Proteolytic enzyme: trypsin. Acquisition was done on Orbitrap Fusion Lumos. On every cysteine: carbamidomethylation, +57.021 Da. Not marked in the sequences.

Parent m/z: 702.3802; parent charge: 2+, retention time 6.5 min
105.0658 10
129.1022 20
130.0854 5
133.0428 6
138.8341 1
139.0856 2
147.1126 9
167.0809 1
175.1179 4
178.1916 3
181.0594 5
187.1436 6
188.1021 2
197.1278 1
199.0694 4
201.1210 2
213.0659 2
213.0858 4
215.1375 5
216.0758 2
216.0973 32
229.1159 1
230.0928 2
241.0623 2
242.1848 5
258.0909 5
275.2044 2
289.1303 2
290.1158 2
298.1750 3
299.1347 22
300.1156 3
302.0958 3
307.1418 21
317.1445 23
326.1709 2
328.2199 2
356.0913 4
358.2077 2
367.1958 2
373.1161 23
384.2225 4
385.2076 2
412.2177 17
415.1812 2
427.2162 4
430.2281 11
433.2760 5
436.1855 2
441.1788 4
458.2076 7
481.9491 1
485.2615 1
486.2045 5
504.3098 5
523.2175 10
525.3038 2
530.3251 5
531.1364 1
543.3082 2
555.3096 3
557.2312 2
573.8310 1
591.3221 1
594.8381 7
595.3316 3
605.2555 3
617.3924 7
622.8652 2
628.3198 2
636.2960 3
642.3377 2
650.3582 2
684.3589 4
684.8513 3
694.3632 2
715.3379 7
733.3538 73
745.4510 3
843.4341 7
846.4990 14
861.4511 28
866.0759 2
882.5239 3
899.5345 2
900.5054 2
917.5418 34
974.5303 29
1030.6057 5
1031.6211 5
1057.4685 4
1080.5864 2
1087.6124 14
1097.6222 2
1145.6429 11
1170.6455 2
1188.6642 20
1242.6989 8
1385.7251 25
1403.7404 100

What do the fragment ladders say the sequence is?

Precursor (2+) at m/z 702.3802: neutral mass 1402.746 Da.

y ions in order from the C-terminus, measured from water plus a proton (19.018):
y1 147.1126: +128.0948 = K
y2 307.1418: +160.0292 = C(+57.02)
y3 436.1855: +129.0437 = E
y4 523.2175: +87.0320 = S
y5 636.2960: +113.0785 = L/I
y6 733.3538: +97.0578 = P
y7 861.4511: +128.0973 = K
y8 974.5303: +113.0792 = L/I
y9 1087.6124: +113.0821 = L/I
y10 1188.6642: +101.0518 = T
Beyond the last y ion, up to the whole peptide (MH+): 215.09 = a mass that would fit N + T, or Q + S

b ladder from the N-terminus, baseline proton = 1.007:
b2 216.0973: +215.0900 = a mass that would fit N + T, or Q + S
b3 317.1445: +101.0472 = T
b4 430.2281: +113.0836 = L/I
b5 543.3082: +113.0801 = L/I
b(n) 1097.6222: +554.3140 = an unassigned stretch
Gap from the last b ion to MH+ - H2O: 288.12 = a mass that would fit C(+57.02) + K

Result: {215.0900}TLLKPLSECK, incomplete where a mass is shown. Mass does not tell L from I, so L stands for either.

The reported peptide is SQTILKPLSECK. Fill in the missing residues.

215.0900 Da is SQ, whose residues add up to 215.091.
Whole peptide: calculated 1402.749 Da, measured 1402.746.

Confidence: secure
Marked peaks: y(1)-18 (129.10); y(1)-17 (130.09); immonium C(cam) (133.04); y(1) (147.11); internal TI-28 (187.14); a(2) (188.10); internal TI-18 (197.13); b(2)-17 (199.07); internal LS (201.12); internal TI (215.14); b(2) (216.10); internal LK (242.18); y(2)-18 (289.13); y(2)-17 (290.12); internal PLS (298.18); b(3)-18 (299.13); b(3)-17 (300.12); y(2) (307.14); b(3) (317.14); internal TIL (328.22); b(4)-18 (412.22); internal PLSE (427.22); b(4) (430.23); y(3) (436.19); y(4) (523.22); b(5)-18 (525.30); b(5) (543.31); y(10)^2 (594.84); y(5) (636.30); y(11)-17^2 (650.36); y(6)-18 (715.34); y(6) (733.35); y(7)-18 (843.43); y(7) (861.45); y(8) (974.53); b(10)-17 (1080.59); y(9) (1087.61); b(10) (1097.62); y(10)-18 (1170.65); y(10) (1188.66)